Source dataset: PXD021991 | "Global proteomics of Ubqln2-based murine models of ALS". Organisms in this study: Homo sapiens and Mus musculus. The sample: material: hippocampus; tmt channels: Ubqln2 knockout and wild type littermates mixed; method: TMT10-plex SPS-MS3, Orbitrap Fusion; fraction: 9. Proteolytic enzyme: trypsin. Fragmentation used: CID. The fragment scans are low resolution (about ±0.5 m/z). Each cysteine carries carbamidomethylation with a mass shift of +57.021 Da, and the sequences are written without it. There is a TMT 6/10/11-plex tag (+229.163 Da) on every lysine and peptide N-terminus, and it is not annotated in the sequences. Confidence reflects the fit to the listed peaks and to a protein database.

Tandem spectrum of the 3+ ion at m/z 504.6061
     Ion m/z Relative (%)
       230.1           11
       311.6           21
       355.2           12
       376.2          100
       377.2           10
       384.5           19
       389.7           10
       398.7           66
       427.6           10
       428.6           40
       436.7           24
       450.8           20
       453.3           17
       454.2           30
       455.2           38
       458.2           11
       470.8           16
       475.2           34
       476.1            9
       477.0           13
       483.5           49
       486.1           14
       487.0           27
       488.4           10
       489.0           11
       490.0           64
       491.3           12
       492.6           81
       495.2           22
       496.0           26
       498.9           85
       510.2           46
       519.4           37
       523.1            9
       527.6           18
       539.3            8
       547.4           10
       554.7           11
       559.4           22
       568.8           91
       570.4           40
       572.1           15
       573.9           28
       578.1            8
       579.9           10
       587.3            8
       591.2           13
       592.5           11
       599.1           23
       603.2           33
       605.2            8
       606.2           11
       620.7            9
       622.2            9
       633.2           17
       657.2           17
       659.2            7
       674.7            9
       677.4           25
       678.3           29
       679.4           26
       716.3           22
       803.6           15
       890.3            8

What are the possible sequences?
DIEESSM[Oxidation]VK (confidence 99%)

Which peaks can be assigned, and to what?
376.2 = y(1) | 475.2 = y(2) | 622.2 = y(3) | 355.2 = y(4)^2 | 398.7 = y(5)^2 | 527.6 = y(7)^2 | 587.3 = b(3) | 716.3 = b(4) | 890.3 = b(6) | 519.4 = b(7)^2 | 568.8 = b(8)^2 | 605.2 = y(3)-NH3 | 510.2 = b(7)-H2O^2 | 458.2 = b(2) or y(2)-NH3 | 498.9 = p-H2O^3 | 377.2 = y(1) iso1 | 476.1 = y(2) iso1

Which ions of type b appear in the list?
b3, b4, b6, b7 and b8.

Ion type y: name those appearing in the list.
y1, y2, y3, y4, y5 and y7.

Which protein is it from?
Neurofilament medium polypeptide (Nefm, P08553, Mus musculus), residues 207 to 215.